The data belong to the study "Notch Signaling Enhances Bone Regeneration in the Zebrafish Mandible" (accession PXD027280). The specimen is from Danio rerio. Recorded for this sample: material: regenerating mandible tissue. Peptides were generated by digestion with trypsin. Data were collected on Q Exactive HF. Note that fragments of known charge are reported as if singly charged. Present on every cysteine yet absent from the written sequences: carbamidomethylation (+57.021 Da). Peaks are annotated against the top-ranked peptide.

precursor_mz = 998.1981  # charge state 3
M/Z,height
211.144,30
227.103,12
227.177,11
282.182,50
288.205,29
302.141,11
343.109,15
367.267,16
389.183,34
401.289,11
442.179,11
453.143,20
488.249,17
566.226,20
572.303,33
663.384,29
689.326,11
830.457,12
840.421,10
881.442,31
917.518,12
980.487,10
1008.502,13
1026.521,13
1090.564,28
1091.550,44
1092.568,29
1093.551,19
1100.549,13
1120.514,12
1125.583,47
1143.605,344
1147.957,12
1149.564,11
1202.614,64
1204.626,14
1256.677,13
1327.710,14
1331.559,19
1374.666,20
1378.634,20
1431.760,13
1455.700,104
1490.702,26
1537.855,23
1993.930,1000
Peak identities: y9 = 1143.605, b14 = 1455.700, internal PLA = 282.182, b10 = 1125.583, y9²⁺ = 572.303, y13 = 1537.855, y11 = 1327.710, b9-H2O = 1008.502, b9 = 1026.521, y26-NH3²⁺ = 1431.760, y10 = 1256.677, y7 = 917.518, b2 = 227.177, b7 = 840.421
Putative peptide: LLPDHTYSVVSGGEPLAIPELTWEQLK (good)
Share of listed intensity explained: 30%
Bonds covered: 9 of 26
Neutral mass: 2991.572 Da
Stretches of unproven order: P3-Y7, S8-V9, S11-E14, P15-L16, P19-E20, L21-K27